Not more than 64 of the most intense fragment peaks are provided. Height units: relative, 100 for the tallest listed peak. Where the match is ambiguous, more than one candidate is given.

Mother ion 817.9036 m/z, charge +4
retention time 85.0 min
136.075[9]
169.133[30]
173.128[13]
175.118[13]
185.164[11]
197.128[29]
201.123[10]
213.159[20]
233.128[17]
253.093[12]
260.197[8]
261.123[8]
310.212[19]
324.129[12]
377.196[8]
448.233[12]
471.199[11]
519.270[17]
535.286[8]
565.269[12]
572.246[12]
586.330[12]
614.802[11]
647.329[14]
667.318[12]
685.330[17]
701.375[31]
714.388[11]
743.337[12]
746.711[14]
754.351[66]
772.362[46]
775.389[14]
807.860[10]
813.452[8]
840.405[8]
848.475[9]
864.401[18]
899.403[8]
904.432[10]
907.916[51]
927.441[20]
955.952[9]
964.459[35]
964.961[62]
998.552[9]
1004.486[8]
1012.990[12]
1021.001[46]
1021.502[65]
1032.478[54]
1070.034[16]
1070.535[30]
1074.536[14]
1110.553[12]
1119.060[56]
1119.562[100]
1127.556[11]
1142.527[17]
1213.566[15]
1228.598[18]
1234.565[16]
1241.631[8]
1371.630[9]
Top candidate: DHAFTLSPYPVILSLENHC[+57.0215]GLEQQAAMAR (prob. 99%)
Elemental formula: C143H222N40O44S2; Monoisotopic mass: 3267.5805 Da; Mass error: +1.5 ppm; Cleavages seen: 24 of 28; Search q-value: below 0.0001; Neutral mass: 3267.585 Da; Order not shown by the fragments: D1-H2, P8-Y9, G20-L21, M27-A28
Matched peaks:
175.118 y1
377.196 y3
448.233 y4
519.270 y5
647.329 y6
775.389 y7
904.432 y8
1074.536 y10
1234.565 y11
1371.630 y12
743.337 y13^2
807.860 y14^2
864.401 y15^2
907.916 y16^2
964.459 y17^2
1021.001 y18^2
1070.535 y19^2
1119.060 y20^2
253.093 b2
324.129 b3
471.199 b4
572.246 b5
685.330 b6
772.362 b7
1032.478 b9
565.269 b10^2
1228.598 b11
614.802 b11^2
899.403 y16-NH3^2
955.952 y17-NH3^2
1110.553 y20-NH3^2
667.318 b6-H2O
754.351 b7-H2O
1004.486 a9
169.133 internal-PV-CO
173.128 internal-LS-CO
185.164 internal-VI-CO
197.128 internal-PV
201.123 internal-LS
213.159 internal-VI
233.128 internal-PY-CO
261.123 internal-PY
310.212 internal-PVI
136.075 Y immonium
964.961 y17^2+i
1021.502 y18^2+i
1119.562 y20^2+i

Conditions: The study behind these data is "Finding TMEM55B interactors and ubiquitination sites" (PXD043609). The sample analysed here came from Homo sapiens. Conditions of this sample: strain: U2OS; material: cells; genotype: overexpression of TMEM55B-GFP; extract: GFP immunoprecipitation, gel bands. Digestion protease: trypsin. Instrument used: Orbitrap Fusion Lumos. Fragmentation used: HCD.